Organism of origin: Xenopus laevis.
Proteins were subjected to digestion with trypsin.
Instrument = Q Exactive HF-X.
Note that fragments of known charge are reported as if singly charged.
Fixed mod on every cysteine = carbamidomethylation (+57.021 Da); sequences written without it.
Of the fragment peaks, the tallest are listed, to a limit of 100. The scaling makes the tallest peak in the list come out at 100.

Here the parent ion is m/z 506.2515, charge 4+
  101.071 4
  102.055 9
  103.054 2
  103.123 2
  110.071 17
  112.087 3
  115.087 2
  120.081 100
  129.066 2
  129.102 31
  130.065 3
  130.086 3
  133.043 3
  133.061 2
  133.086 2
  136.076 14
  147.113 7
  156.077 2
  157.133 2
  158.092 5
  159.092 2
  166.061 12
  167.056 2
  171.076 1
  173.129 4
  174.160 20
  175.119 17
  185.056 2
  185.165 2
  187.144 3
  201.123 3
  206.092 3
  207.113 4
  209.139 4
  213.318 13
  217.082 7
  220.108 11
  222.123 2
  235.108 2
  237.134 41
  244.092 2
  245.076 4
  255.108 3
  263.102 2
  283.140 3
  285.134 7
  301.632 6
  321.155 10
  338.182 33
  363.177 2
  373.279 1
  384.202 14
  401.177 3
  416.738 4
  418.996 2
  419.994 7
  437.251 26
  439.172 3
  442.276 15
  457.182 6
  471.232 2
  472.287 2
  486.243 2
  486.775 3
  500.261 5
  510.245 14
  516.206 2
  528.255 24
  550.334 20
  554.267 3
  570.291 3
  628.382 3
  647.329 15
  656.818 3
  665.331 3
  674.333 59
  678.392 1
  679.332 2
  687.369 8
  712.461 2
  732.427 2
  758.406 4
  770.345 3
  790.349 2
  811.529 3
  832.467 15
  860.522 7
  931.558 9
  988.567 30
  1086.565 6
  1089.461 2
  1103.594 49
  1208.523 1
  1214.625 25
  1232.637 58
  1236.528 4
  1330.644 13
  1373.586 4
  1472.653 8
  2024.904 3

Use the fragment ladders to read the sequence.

Precursor record: m/z 506.2515 | charge 4+ | neutral mass 2020.977 Da.

y ladder as read from the C-terminus, with water plus a proton (19.018) as the base:
y1 175.119: +156.101 = R
y2 338.182: +163.063 = Y
y3 437.251: +99.069 = V
y4 550.334: +113.083 = L/I
y5 678.392: +128.058 = Q
y7 832.467: +154.075 = a gap (could be G + P, in either order)
y8 988.567: +156.100 = R
y9 1103.594: +115.027 = D
y10 1232.637: +129.043 = E
Mass difference, last y ion to MH+: 789.35 = a gap that this step does not resolve

Starting from a proton (1.007), the b series reads from the N-terminus:
b2 237.134: +236.127 = a gap (could be H + V, in either order)
b3 384.202: +147.068 = F
b4 471.232: +87.030 = S
b5 528.255: +57.023 = G
b7 790.349: +262.094 = a gap (could be D + F, or M + M, in either order)
b ion 1472.653: +682.304 = a gap that this step does not resolve

Combined: <gap 236.127>FSG<gap 262.094>EDR<gap 154.075>QLVYR. These steps give only the mass of each gap. L stands for leucine or isoleucine, which have the same mass.

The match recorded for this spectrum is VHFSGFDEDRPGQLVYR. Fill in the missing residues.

236.127 Da is VH, whose residues add up to 236.127.
262.094 Da is FD, whose residues add up to 262.095.
154.075 Da is PG, whose residues add up to 154.074.
Total: 2020.976 Da calculated, 2020.977 Da from the precursor.

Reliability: confident, 99%
Marked peaks: Imm-Q (101.071) | Imm-E (102.055) | Imm-H (110.071) | Imm-R-NH3 (112.087) | Imm-F (120.081) | Imm-Y (136.076) | y1-NH3 (158.092) | y1 (175.119) | int(FS-CO) (207.113) | a2 (209.139) | int(DE-CO) (217.082) | int(FS) (235.108) | b2 (237.134) | int(DE) (245.076) | int(FD) (263.102) | int(PGQ) (283.140) | int(HF) (285.134) | y2-NH3 (321.155) | y2 (338.182) | b3 (384.202) | int(EDR) (401.177) | y7++ (416.738) | y3 (437.251) | b4 (471.232) | a5 (500.261) | b5-H2O (510.245) | int(DEDR) (516.206) | b5 (528.255) | y4 (550.334) | y11-H2O++ (665.331) | y11++ (674.333) | y5 (678.392) | b7 (790.349) | y7 (832.467) | y8 (988.567) | y9-NH3 (1086.565) | y9 (1103.594) | y10-H2O (1214.625) | y10 (1232.637) | y11-NH3 (1330.644) | b13 (1472.653)